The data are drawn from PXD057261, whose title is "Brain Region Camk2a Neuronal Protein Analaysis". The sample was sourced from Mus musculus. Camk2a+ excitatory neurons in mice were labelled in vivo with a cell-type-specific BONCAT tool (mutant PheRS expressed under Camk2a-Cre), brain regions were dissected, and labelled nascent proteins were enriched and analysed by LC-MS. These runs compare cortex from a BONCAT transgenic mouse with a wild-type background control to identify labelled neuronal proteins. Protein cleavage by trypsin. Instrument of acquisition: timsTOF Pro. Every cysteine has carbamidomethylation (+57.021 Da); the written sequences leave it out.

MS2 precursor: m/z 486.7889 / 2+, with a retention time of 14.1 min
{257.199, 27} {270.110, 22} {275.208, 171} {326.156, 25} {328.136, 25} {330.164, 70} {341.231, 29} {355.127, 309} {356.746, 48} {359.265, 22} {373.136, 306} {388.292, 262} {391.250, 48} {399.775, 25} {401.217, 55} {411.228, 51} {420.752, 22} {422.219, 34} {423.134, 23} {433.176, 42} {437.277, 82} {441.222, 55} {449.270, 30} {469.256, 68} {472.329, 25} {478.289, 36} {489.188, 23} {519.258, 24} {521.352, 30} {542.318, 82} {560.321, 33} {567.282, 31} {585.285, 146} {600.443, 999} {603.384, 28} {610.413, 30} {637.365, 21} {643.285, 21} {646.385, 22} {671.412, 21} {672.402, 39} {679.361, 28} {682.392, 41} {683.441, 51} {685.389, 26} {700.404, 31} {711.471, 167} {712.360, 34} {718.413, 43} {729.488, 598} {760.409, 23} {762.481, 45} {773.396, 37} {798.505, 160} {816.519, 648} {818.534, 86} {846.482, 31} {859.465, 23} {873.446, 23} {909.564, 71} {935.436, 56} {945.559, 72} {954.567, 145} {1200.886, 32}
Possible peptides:
1. (fo)-GASEIVLKK - highly likely
Formula: C43H77N11O14
Monoisotopic mass: 971.5651 Da
Explained intensity: 66%
Bond coverage: 5 of 8
Protein: Plasma membrane calcium-transporting ATPase 2 (Atp2b2, Q9R0K7)
Protein positions: 581-589
Measured neutral mass: 971.563 Da
Peaks accounted for:
| m/z | ion |
|---|---|
| 600.443 | y(5) |
| 816.519 | y(7) |
| 729.488 | y(6) |
| 355.127 | b(4)-H2O |
| 373.136 | b(4) |
| 388.292 | y(3) |
| 275.208 | y(2) |
| 711.471 | y(6)-H2O |
| 798.505 | y(7)-H2O |
| 585.285 | b(6) |
| 330.164 | internal SEI |
| 567.282 | b(6)-H2O |
| 257.199 | y(2)-H2O |